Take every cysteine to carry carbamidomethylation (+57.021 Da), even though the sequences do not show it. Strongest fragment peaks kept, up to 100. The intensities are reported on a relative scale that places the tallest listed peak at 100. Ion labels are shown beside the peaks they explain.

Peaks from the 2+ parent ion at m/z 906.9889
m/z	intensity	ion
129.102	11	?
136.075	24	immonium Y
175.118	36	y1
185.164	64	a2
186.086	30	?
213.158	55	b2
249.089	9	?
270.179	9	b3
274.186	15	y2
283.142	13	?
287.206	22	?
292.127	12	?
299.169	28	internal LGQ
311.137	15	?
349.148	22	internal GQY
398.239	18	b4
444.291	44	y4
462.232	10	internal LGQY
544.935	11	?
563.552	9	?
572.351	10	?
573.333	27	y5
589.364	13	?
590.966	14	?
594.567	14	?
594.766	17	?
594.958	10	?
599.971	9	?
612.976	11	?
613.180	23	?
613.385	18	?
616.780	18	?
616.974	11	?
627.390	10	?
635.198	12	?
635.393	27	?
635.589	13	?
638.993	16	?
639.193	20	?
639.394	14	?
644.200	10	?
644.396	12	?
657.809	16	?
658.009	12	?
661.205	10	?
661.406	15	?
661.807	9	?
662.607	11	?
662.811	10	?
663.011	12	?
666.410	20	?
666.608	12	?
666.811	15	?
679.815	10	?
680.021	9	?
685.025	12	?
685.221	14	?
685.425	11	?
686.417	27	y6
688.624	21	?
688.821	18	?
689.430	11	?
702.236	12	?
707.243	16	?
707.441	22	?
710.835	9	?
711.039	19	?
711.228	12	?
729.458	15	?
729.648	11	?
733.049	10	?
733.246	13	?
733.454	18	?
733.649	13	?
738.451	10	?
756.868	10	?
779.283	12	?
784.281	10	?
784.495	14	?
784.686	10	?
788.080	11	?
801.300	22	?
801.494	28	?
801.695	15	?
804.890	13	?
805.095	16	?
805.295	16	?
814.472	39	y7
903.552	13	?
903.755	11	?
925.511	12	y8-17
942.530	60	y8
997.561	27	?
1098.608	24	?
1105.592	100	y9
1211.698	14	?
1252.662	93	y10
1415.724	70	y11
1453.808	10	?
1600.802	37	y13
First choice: VLGQYFYQQLEGLVR (99%)
Theoretical neutral mass: 1811.9570 Da
Error: +3.4 ppm
Cleavages seen: 12 of 14
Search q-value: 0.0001
Order not fixed by the main ion series: V1-L2, G12-L13

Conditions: Sample from Moorella thermoacetica ATCC 39073. Recorded for this sample: strain: ATCC 39073; material: spores; treatment: sporulation at 55 °C; medium: meat liver agar; extract: total spore protein extract. Digestion: trypsin. Note that the data were acquired on Exactive Plus with HCD fragmentation.